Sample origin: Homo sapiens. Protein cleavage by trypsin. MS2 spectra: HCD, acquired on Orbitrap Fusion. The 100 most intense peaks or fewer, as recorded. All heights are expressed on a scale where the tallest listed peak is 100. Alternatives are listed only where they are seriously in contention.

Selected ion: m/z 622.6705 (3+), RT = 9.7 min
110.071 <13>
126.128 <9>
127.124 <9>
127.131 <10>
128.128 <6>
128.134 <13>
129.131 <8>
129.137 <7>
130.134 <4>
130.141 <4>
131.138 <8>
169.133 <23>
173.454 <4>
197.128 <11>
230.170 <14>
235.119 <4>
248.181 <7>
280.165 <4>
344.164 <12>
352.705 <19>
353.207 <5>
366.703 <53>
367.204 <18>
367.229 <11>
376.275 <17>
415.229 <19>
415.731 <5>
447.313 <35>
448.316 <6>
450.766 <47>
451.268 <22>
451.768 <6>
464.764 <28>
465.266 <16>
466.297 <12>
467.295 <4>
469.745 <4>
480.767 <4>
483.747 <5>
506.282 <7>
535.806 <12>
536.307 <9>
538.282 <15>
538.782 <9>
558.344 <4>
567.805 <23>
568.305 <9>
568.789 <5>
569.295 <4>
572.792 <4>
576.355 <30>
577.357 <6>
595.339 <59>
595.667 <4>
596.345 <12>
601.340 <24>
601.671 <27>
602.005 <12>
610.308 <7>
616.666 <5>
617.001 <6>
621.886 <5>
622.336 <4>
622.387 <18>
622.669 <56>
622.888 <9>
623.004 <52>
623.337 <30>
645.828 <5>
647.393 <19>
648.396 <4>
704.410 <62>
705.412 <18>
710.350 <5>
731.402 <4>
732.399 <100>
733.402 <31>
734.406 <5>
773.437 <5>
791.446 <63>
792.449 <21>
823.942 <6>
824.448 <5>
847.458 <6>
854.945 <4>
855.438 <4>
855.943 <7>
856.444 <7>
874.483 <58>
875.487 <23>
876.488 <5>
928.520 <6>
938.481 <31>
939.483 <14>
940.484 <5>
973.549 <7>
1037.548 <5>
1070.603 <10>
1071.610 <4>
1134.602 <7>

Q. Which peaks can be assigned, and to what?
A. y1 +K[+229.1629] 376.28 | y2 +A 447.31 | y3 +E 576.36 | y4 +A 647.39 | y5 +G 704.41 | y6 +S 791.45 | y7 +M[+15.9949] 938.48 | y7 2+ 469.75 | y8 +V 1037.55 | y9 +P 1134.60 | y9 2+ 567.81 | b1 +[+229.1629]-H 367.23 | b2 +V 466.30 | b3 +E 595.34 | b4 +H 732.40 | b4 2+ 366.70 | b5 2+ +P 415.23 | b6 +V 928.52 | b6 2+ 464.76 | b7 2+ +M[+15.9949] 538.28 | b9 2+ +SG 610.31 | b10 2+ +A 645.83 | b11 2+ +E 710.35 | y3-H2O 558.34 | y3-NH3 2+ 280.17 | y6-H2O 773.44 | y7-CH4SO 874.48 | y8-CH4SO 973.55 | y9-CH4SO 1070.60 | y9-CH4SO 2+ 535.81 | b8-H2O 2+ 572.79 | precursor-CH4SO 3+ 601.34 | precursor-H2O 3+ 616.67 | precursor 3+ 622.67 | internal-PV-CO 169.13 | internal-PV 197.13 | internal-HP 235.12 | internal-PVM[+15.9949] 344.16 | imm. H 110.07 | whole tag 230.17 | reporter 126.13 | reporter 127.12 | reporter 127.13 | reporter 128.13 | reporter 128.13 | reporter 129.13 | reporter 129.14 | reporter 130.13 | reporter 130.14 | reporter 131.14 | b4 2+ M+1 367.20 | b5 2+ M+1 415.73 | y2 M+1 448.32 | b6 2+ M+1 465.27 | b2 M+1 467.30 | y9-CH4SO 2+ M+1 536.31 | b7 2+ M+1 538.78 | y9 2+ M+1 568.31 | y3 M+1 577.36 | b3 M+1 596.35 | precursor-CH4SO 3+ M+1 601.67 | precursor-CH4SO 3+ M+2 602.01 | precursor-H2O 3+ M+1 617.00 | precursor 3+ M+1 623.00 | precursor 3+ M+2 623.34 | y4 M+1 648.40 | y5 M+1 705.41 | b4 M+1 733.40 | b4 M+2 734.41 | y6 M+1 792.45 | y7-CH4SO M+1 875.49 | y7-CH4SO M+2 876.49 | y7 M+1 939.48 | y7 M+2 940.48 | y9-CH4SO M+1 1071.61

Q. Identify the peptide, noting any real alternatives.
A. [+229.1629]-HVEHPVM[+15.9949]SGAEAK[+229.1629]
Confidence: 99%
Alternative assignments: -

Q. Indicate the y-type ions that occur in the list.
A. y1, y2, y3, y4, y5, y6, y7, y8 and y9.

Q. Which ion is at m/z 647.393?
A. Ion y4 is the peak at m/z 647.393: the last 4 residues (AEAK), charge 1+.

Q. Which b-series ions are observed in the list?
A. b1, b2, b3, b4, b5, b6, b7, b9, b10 and b11.